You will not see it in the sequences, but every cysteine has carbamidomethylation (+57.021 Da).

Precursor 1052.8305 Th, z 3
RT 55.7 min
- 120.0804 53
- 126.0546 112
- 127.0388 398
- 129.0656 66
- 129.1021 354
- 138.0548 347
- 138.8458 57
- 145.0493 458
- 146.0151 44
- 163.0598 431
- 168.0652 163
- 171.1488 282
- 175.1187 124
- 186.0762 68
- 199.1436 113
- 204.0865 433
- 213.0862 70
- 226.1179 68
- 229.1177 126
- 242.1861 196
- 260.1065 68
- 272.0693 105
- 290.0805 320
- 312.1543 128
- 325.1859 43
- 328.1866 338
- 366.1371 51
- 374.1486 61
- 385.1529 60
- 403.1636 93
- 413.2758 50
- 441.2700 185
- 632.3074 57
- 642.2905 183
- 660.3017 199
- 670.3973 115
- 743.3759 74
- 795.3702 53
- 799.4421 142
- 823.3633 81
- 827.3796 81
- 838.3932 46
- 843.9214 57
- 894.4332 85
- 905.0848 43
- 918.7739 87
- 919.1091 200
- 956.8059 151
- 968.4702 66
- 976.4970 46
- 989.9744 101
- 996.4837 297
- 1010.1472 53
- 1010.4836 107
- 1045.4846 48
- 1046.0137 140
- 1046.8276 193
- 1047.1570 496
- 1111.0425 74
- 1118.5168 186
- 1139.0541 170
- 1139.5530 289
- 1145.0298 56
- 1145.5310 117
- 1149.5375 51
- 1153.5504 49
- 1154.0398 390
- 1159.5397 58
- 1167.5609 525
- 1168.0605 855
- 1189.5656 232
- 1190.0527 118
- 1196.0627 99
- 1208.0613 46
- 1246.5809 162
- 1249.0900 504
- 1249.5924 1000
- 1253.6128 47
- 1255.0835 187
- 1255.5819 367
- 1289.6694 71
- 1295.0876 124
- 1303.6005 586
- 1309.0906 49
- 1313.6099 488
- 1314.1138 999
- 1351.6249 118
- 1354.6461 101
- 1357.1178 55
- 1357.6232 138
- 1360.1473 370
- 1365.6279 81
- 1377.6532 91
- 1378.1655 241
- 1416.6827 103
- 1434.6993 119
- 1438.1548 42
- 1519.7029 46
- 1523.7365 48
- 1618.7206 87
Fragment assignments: 175.1187 is y(1), 827.3796 is y(6), 894.4332 is y(14)^2, 996.4837 is y(16)^2, 1046.0137 is y(17)^2, 1139.0541 is y(19)^2, 1167.5609 is y(20)^2, 1249.0900 is y(21)^2, 1313.6099 is y(22)^2, 1377.6532 is y(23)^2, 918.7739 is y(23)^3, 290.0805 is b(2), 403.1636 is b(3), 660.3017 is b(5), 823.3633 is b(6), 1289.6694 is y(10)-NH3, 272.0693 is b(2)-H2O, 385.1529 is b(3)-H2O, 642.2905 is b(5)-H2O, 1255.5819 is b(22)-H2O^2, 632.3074 is a(5), 795.3702 is a(6), 1046.8276 is prec-H2O^3, 1047.1570 is prec-NH3^3, 120.0804 is imm F, 919.1091 is y(23)^3 iso1, 1139.5530 is y(19)^2 iso1, 1168.0605 is y(20)^2 iso1, 1249.5924 is y(21)^2 iso1, 1314.1138 is y(22)^2 iso1, 1378.1655 is y(23)^2 iso1
Best hit: ECLKEYGGEVGFSYCAPLIRPTFCFR (prob. 90%)
Modified residues: only the fixed ones
Molecular formula: C142H210N36O40S3
Calculated mass: 3155.4667 Da
Precursor error: +0.9 ppm
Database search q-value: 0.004
Measured neutral mass: 3155.470 Da
Stretches of unproven order: E1-C2, G8-E9, G11-F12, S13-R20, P21-F25

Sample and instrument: Sample details: organism: Brassica napus; material: rapeseed protein isolate; extract: alkaline extraction, acid precipitation, soluble at pH 7.2, ultrafiltration 3 kDa. Protease for the digest: trypsin. Acquisition details: instrument Orbitrap Exploris 480, fragmentation HCD.